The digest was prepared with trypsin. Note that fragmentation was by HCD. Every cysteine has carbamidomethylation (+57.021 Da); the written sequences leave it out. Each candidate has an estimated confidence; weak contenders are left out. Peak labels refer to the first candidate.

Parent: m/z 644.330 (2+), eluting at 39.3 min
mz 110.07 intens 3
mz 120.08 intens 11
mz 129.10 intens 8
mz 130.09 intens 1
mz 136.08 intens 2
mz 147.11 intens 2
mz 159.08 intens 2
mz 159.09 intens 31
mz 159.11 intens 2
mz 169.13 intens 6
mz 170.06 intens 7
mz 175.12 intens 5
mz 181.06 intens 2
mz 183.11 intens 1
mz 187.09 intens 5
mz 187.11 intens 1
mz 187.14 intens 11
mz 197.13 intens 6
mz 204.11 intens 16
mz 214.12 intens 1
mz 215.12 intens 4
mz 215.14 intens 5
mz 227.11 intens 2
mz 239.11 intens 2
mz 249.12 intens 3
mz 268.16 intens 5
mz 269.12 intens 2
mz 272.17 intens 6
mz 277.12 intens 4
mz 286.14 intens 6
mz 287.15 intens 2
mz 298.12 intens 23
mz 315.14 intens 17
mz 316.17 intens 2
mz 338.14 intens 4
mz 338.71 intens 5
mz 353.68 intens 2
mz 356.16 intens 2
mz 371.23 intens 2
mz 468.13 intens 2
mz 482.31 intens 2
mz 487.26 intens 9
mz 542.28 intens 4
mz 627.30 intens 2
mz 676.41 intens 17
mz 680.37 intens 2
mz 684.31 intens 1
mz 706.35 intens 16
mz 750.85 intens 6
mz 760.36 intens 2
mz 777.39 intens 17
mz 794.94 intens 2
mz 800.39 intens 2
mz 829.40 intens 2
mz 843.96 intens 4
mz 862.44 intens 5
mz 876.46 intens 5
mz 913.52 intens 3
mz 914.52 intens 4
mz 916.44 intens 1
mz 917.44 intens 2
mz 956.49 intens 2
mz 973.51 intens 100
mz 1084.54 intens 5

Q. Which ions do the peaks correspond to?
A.
| m/z | ion |
|---|---|
| 175.12 | y1 +R |
| 706.35 | y6 |
| 353.68 | y6^2 |
| 777.39 | y7 +A |
| 876.46 | y8 +V |
| 973.51 | y9 +P |
| 487.26 | y9^2 |
| 315.14 | b2 +WQ |
| 760.36 | y7-17 |
| 956.49 | y9-17 |
| 1084.54 | y10-17 |
| 542.28 | y10-18^2 |
| 298.12 | b2-17 |
| 287.15 | a2 |
| 169.13 | internal-PV-28 |
| 197.13 | internal-PV |
| 268.16 | internal-PVA |
| 159.09 | W immonium |

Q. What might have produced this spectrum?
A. WQPVAPMTTTR
Certainty: 99%

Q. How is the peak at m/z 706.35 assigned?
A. The signal at m/z 706.35 corresponds to y6, namely the last 6 residues (PMTTTR), charge 1+.

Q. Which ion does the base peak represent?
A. m/z 973.51 represents y9, namely the last 9 residues (PVAPMTTTR), charge 1+.

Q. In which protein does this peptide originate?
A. Kelch-like protein 28 (KLHL28, Q9NXS3), residues 413 to 423.

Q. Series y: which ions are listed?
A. y1, y6, y7, y8 and y9.